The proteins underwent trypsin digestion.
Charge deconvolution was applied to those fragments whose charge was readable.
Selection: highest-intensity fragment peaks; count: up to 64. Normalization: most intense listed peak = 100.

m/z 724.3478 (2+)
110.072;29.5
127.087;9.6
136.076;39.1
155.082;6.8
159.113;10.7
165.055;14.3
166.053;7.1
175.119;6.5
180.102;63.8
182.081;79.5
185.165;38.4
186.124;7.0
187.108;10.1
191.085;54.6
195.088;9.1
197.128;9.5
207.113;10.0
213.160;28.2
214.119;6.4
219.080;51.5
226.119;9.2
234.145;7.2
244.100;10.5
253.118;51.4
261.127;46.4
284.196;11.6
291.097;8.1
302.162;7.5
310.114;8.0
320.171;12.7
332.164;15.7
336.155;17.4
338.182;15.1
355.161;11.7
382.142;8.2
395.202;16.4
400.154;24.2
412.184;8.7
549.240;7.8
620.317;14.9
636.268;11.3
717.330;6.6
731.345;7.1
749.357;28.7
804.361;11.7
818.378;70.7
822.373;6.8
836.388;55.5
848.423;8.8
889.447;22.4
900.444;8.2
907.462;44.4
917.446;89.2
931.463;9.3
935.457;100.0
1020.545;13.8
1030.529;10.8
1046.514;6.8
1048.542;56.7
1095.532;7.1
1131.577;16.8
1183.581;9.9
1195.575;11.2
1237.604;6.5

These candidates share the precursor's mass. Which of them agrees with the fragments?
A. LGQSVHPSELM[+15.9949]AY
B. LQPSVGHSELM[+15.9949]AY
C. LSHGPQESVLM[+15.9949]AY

Select C (LSHGPQESVLM[+15.9949]AY). Ion types: b and y; matched: 6 for A, 6 for B and 11 for C.

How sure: confident
Fragment annotation:
935.46 → b9
917.45 → b9-H2O
182.08 → y1
818.38 → b8-H2O
1048.54 → b10
836.39 → b8
191.09 → internal M[+15.9949]A-CO
219.08 → internal M[+15.9949]A
253.12 → y2
261.13 → internal LM[+15.9949]
907.46 → a9
136.08 → imm Y
185.17 → internal VL-CO
110.07 → imm H
749.36 → b7
213.16 → internal VL
400.15 → y3
336.16 → y3-CH4SO
1131.58 → b11-CH4SO
395.20 → b4
332.16 → internal LM[+15.9949]A
338.18 → b3
620.32 → b6
1020.55 → a10
320.17 → b3-H2O
355.16 → internal PQE
1195.58 → b11
1030.53 → b10-H2O
159.11 → internal SV-CO
187.11 → internal SV
1183.58 → y11-CH4SO
127.09 → internal GP-CO
226.12 → internal PQ
195.09 → internal HG
412.18 → internal GPQE
382.14 → y3-H2O
731.35 → b7-H2O
155.08 → internal GP
1046.51 → y10-CH4SO